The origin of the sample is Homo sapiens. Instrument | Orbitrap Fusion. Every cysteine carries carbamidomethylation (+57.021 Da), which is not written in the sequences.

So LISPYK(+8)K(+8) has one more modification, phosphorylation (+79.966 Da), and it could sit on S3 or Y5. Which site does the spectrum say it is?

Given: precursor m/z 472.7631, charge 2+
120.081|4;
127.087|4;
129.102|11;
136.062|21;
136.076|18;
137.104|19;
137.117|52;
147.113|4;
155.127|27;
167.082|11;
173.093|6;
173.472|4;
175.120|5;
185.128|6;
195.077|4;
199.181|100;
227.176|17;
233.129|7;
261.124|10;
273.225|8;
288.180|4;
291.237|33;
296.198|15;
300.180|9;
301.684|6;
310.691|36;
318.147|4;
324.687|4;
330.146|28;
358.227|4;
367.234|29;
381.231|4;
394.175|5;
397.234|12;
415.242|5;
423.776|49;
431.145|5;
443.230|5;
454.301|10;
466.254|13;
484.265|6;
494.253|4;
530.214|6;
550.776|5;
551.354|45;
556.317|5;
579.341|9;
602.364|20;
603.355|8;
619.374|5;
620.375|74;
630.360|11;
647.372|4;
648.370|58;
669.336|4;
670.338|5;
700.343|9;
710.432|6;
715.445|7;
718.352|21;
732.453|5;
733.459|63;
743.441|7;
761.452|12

The answer is S3, corresponding to LIS(ph)PYK(+8)K(+8). Judged by b3 at 394.175, y3 at 454.301 and y4 at 551.354, the fit is to S3 and not to Y5.

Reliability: firm, 99%
Ions assigned:
m/z 136.08: immonium Y
m/z 137.12: y1-18
m/z 155.13: y1
m/z 199.18: a2
m/z 227.18: b2
m/z 233.13: internal-PY-28
m/z 261.12: internal-PY
m/z 273.23: y2-18
m/z 291.24: y2
m/z 296.20: b3-98
m/z 300.18: internal-YK(+8)
m/z 310.69: y5-98^2
m/z 367.23: y6-98^2
m/z 394.18: b3
m/z 397.23: internal-PYK(+8)
m/z 423.78: prec-98^2
m/z 454.30: y3
m/z 551.35: y4
m/z 556.32: b5-98
m/z 620.38: y5-98
m/z 700.34: y5-18
m/z 718.35: y5
m/z 733.46: y6-98